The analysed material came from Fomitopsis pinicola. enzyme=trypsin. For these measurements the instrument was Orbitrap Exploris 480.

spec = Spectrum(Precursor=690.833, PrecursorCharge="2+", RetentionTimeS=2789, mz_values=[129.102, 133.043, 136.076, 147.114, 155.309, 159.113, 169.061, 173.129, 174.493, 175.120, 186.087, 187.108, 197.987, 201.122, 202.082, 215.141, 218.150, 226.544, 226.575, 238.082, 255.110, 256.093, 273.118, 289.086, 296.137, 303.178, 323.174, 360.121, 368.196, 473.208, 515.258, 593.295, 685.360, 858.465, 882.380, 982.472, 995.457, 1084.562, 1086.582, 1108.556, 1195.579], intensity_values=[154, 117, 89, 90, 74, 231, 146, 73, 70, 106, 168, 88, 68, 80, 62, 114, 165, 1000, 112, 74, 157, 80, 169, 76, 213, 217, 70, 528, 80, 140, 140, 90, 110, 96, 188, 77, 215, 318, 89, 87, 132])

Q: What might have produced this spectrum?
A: GQSLLC[Carbamidomethyl]ENFQGK
P(correct): 99%
Competing matches: none in contention

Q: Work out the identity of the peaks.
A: y1-H2O+ = 129.102, imm. C(cam) = 133.043, y1+ = 147.114, b2-NH3+ = 169.061, b2+ = 186.087, y2-NH3+ = 187.108, b3-H2O+ = 255.110, b3-NH3+ = 256.093, b3+ = 273.118, b4-H2O+ = 368.196, y5+ = 593.295, y7+ = 882.380, y8+ = 995.457, y9+ = 1108.556, y10+ = 1195.579

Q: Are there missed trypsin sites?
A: Zero missed sites.

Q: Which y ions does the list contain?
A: y1, y5, y7, y8, y9 and y10.

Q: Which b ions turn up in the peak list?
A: b2 and b3.

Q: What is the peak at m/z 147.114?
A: You are looking at y1+ at m/z 147.114, which corresponds to the last residue (K), charge 1+.